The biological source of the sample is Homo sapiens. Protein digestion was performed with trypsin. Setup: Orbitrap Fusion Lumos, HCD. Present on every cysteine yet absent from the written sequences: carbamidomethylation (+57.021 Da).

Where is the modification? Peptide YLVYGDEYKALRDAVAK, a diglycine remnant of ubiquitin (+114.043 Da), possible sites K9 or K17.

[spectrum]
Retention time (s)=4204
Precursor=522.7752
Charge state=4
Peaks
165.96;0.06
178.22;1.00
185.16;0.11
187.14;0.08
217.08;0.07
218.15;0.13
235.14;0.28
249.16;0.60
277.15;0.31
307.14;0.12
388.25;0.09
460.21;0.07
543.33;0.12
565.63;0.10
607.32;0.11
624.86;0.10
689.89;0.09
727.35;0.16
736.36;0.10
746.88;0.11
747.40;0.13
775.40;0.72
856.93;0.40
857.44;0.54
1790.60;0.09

The site of modification is K9; the peptide is YLVYGDEYK[+114.0429]ALRDAVAK. The observation of y2 at 218.15 and y4 at 388.25 is consistent with K9 and inconsistent with K17.

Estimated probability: 99%
Ion assignments:
218.15 → y2 +AK
388.25 → y4 +AV
543.33 → y9^2+
624.86 → y10^2+ +Y
746.88 → y12^2+ +DE
775.40 → y13^2+ +G
856.93 → y14^2+ +Y
277.15 → b2 +YL
249.16 → a2
857.44 → y14^2+ isotope